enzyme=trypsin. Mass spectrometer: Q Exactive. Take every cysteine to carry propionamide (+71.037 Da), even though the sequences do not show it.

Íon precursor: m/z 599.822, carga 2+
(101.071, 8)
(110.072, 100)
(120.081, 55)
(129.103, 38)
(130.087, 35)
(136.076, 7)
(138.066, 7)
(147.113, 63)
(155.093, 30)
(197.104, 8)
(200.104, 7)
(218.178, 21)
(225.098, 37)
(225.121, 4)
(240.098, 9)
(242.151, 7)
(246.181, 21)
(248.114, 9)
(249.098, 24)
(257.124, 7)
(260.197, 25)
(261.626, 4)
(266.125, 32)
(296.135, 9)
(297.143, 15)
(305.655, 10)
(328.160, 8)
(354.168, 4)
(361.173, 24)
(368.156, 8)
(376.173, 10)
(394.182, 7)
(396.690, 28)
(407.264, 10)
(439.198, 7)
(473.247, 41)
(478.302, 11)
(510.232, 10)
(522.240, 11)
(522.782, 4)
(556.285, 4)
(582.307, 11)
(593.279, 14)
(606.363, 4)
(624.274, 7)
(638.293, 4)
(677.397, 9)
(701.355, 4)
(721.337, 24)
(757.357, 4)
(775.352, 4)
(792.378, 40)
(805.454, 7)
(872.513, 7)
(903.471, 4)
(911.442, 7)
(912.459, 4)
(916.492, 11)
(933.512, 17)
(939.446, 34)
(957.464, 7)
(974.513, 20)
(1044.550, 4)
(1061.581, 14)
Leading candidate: HQQQAQAFIK - firm, 99%
Calculated mass: 1197.6255 Da | Share of listed intensity explained: 69% | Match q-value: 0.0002 | Measured neutral mass: 1197.629 Da | Order taken from the database: none
Peak annotations: 101.071: Q immonium, 110.072: H immonium, 120.081: F immonium, 129.103: y1-H2O, 130.087: y1-NH3, 147.113: y1, 200.104: int QA, 248.114: b2-H2O, 249.098: b2-NH3, 257.124: int QQ, 260.197: y2, 266.125: b2, 297.143: b5(2+), 328.160: int QQA, 361.173: b6(2+), 376.173: b3-H2O, 394.182: b3, 396.690: b7(2+), 407.264: y3, 478.302: y4, 522.240: b4, 522.782: y9-NH3(2+), 593.279: b5, 606.363: y5, 677.397: y6, 721.337: b6, 775.352: b7-NH3, 792.378: b7, 805.454: y7, 911.442: a8, 916.492: y8-NH3, 933.512: y8, 939.446: b8, 1044.550: y9-NH3, 1061.581: y9